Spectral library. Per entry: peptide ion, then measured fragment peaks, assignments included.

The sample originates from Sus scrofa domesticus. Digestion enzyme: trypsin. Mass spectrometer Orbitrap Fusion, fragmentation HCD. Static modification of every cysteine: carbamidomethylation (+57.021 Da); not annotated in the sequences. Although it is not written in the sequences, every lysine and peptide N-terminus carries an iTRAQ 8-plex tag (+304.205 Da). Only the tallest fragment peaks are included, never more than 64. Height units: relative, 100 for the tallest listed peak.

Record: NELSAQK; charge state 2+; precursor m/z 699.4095
    139.087: 11
    141.094: 36
    143.101: 21
    145.099: 7
    145.111: 11
    147.110: 39
    149.117: 14
    157.097: 12
    158.081: 7
    159.104: 24
    161.111: 10
    175.119: 26
    190.152: 6
    201.182: 39
    203.184: 100
    205.190: 32
    219.192: 20
    221.194: 52
    223.201: 18
    305.207: 26
    322.233: 6
    342.157: 8
    376.156: 6
    391.254: 6 <a1>
    419.250: 58 <b1>
    420.234: 11
    434.251: 24
    451.313: 33 <y1>
    517.293: 8
    520.298: 19 <a2>
    548.293: 53 <b2>
    562.350: 7 <y2-NH3>
    579.374: 6 <y2>
    604.304: 11
    632.823: 7
    633.391: 9 <a3>
    650.411: 10 <y3>
    661.380: 27 <b3>
    667.863: 78
    690.900: 7 <p-NH3^2>
    705.352: 9
    720.419: 8 <y4-NH3>
    730.400: 14 <b4-H2O>
    737.441: 16 <y4>
    748.411: 20 <b4>
    801.433: 11 <b5-H2O>
    818.441: 14
    819.448: 19 <b5>
    850.524: 7 <y5>
    901.475: 26
    947.506: 16 <b6>
    965.512: 11
    1030.518: 52
    1075.602: 7
    1076.594: 10
    1092.602: 9
    1093.611: 51
    1116.535: 8
    1177.622: 9
    1188.618: 9
    1190.621: 6
    1192.622: 10
    1233.691: 10
    1251.705: 14
Match confidence: near certain

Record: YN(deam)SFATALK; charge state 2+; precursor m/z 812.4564
    110.071: 65
    136.076: 32 <imm(Y)>
    139.087: 25
    141.093: 40
    143.102: 67
    145.099: 33
    145.111: 14
    147.110: 38
    149.116: 21
    155.082: 22
    157.098: 31
    158.081: 27
    159.104: 35
    160.089: 13
    161.111: 23
    163.112: 29
    169.098: 15
    173.465: 22
    175.120: 26
    188.111: 12
    201.178: 100
    203.184: 75
    205.191: 44
    219.189: 57
    221.195: 47
    223.202: 27
    253.079: 27
    304.223: 14
    305.207: 72
    323.222: 15
    376.247: 15
    390.301: 15
    404.277: 30
    418.292: 62
    420.240: 17
    440.281: 19 <a1>
    442.270: 15
    451.313: 84 <y1>
    452.322: 15
    468.271: 45 <b1>
    475.314: 35
    478.744: 14
    509.250: 13
    531.297: 12
    542.773: 16
    546.390: 14 <y2-H2O>
    548.365: 13
    564.402: 15 <y2>
    574.387: 18
    583.295: 58 <b2>
    584.307: 14
    635.438: 11 <y3>
    647.848: 19
    698.390: 22
    701.414: 11
    781.433: 12
    852.470: 15
    870.445: 12 <b5-H2O>
    1024.520: 12
    1041.631: 25 <y7>
    1042.618: 13
    1156.660: 15 <y8>
    1319.699: 27
    1320.722: 15
Match confidence: near certain

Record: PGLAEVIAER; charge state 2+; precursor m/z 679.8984
    110.072: 24
    130.066: 4
    136.076: 8
    139.087: 11
    141.093: 12
    143.102: 13
    145.099: 7
    147.110: 13
    149.117: 9
    155.082: 4
    157.097: 7
    158.080: 5
    158.094: 5 <y1-NH3>
    159.092: 6
    159.104: 8
    161.111: 6
    163.111: 5
    175.119: 34 <y1>
    201.087: 4
    201.181: 12
    202.090: 5
    203.184: 14
    205.191: 9
    219.190: 9
    221.194: 9
    223.201: 5
    237.088: 8
    239.094: 10
    241.101: 13
    255.098: 7
    257.104: 9
    259.111: 11
    268.165: 4
    305.207: 12
    323.216: 4
    339.203: 4
    358.173: 4 <y3-NH3>
    375.201: 4 <y3>
    404.278: 5
    418.294: 7
    436.248: 4
    451.314: 12
    468.245: 9
    488.285: 4 <y4>
    567.315: 8
    568.802: 13
    569.806: 19
    570.808: 21
    587.354: 9 <y5>
    698.383: 13 <y6-H2O>
    751.412: 12
    769.419: 11 <y7-H2O>
    772.448: 7 <b5>
    787.432: 11 <y7>
    867.414: 5
    868.415: 5
    871.524: 4 <b6>
    900.515: 18 <y8>
    939.525: 6 <y9-H2O>
    957.542: 7 <y9>
    1037.568: 5
    1054.590: 100
    1212.681: 4
    1216.683: 4
Match confidence: near certain

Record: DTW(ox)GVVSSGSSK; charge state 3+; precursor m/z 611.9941
    110.072: 42
    129.103: 16 <int(GV-CO)>
    133.061: 9
    139.087: 11
    141.093: 25
    143.102: 22
    145.099: 12
    147.077: 10 <int(SS-CO)>
    147.110: 25
    149.117: 12
    153.107: 9
    157.097: 15 <int(GV)>
    159.103: 19
    161.111: 12
    163.111: 20
    169.098: 9 <int(VS-H2O)>
    175.071: 9 <int(SS)>
    175.087: 22
    175.120: 20
    187.108: 9 <int(VS)>
    189.091: 9
    201.180: 33
    203.184: 47
    205.191: 20
    214.082: 12
    219.191: 34
    221.195: 40
    223.201: 20
    305.208: 28
    323.217: 26
    353.178: 11
    376.248: 10
    381.688: 13
    387.174: 19
    390.691: 12
    420.235: 66 <b1>
    446.271: 11
    451.314: 64 <y1>
    503.271: 20 <b2-H2O>
    521.282: 41 <b2>
    538.348: 40 <y2>
    548.370: 10
    590.344: 13
    625.378: 24 <y3>
    635.328: 10
    647.405: 11
    682.400: 39 <y4>
    705.351: 13 <b3-H2O>
    723.354: 14 <b3>
    762.367: 13 <b4-H2O>
    764.383: 11
    769.432: 27 <y5>
    778.359: 15
    780.378: 100 <b4>
    849.432: 11
    851.453: 23 <a5>
    856.465: 31 <y6>
    861.434: 10 <b5-H2O>
    862.479: 14
    877.432: 14
    879.446: 54 <b5>
    945.553: 21
    955.534: 10 <y7>
    978.519: 9 <b6>
Match confidence: very likely

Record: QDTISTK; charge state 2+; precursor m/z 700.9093
    139.087: 10
    141.094: 34
    143.102: 26
    145.098: 8
    145.111: 14
    147.110: 39
    149.117: 9
    157.097: 9
    158.081: 6
    159.104: 24
    161.111: 10
    163.111: 7
    173.461: 6
    175.119: 7
    186.104: 6
    190.152: 5
    201.181: 60
    203.184: 100
    205.190: 19
    219.192: 34
    221.194: 52
    223.201: 12
    305.207: 26
    328.106: 5
    376.244: 7
    405.272: 10 <a1>
    433.267: 59 <b1>
    434.264: 13
    451.314: 36 <y1>
    547.287: 6
    548.294: 75 <b2>
    552.362: 18 <y2>
    605.312: 8
    621.352: 7 <a3>
    631.334: 20 <b3-H2O>
    632.329: 6
    639.394: 40 <y3>
    649.342: 44 <b3>
    669.338: 6
    691.904: 5 <p-H2O^2>
    692.404: 8 <p-NH3^2>
    718.405: 5
    734.436: 12
    744.417: 10 <b4-H2O>
    752.480: 9 <y4>
    762.428: 28 <b4>
    831.448: 14 <b5-H2O>
    849.458: 11 <b5>
    853.528: 23 <y5>
    914.492: 5
    932.494: 8 <b6-H2O>
    950.513: 9 <b6>
    968.542: 25 <y6>
    1078.603: 14
    1079.590: 16
    1095.609: 6
    1096.611: 73
    1180.621: 12
    1182.632: 11
    1236.691: 13
    1238.706: 9
    1254.705: 15
    1256.711: 10
    1258.731: 5
Match confidence: near certain

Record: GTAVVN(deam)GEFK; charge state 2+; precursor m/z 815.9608
    139.087: 17
    141.094: 31
    143.102: 30
    145.099: 15
    145.110: 12
    147.110: 33
    149.117: 18
    157.097: 8
    159.104: 17
    161.111: 8
    163.111: 10
    171.077: 6
    188.109: 6
    201.180: 65
    203.184: 84
    205.190: 44
    219.191: 43
    221.194: 50
    223.201: 25
    305.207: 29 <tag ion>
    355.070: 9
    362.229: 45 <b1>
    419.246: 8
    433.267: 17
    435.280: 9 <a2>
    445.267: 14 <b2-H2O>
    451.313: 52 <y1>
    463.278: 32 <b2>
    477.255: 8
    490.283: 7
    506.318: 13 <a3>
    516.306: 13 <b3-H2O>
    533.317: 8
    534.314: 82 <b3>
    561.323: 8
    595.274: 6
    598.381: 20 <y2>
    605.387: 21 <a4>
    608.296: 7
    615.374: 7 <b4-H2O>
    633.383: 100 <b4>
    635.323: 14
    704.465: 6
    718.443: 10
    732.454: 56 <b5>
    784.446: 63 <y4>
    806.953: 7 <p-H2O^2>
    807.459: 9 <p-NH3^2>
    823.420: 12
    847.478: 52 <b6>
    899.472: 43 <y5>
    904.492: 9 <b7>
    998.542: 20 <y6>
    1033.537: 16 <b8>
    1097.605: 8 <y7>
    1180.611: 10 <b9>
    1198.617: 6
    1308.699: 13
    1309.726: 7
    1325.693: 13
    1326.713: 42
    1328.699: 7
    1466.803: 6
    1467.761: 6
Match confidence: near certain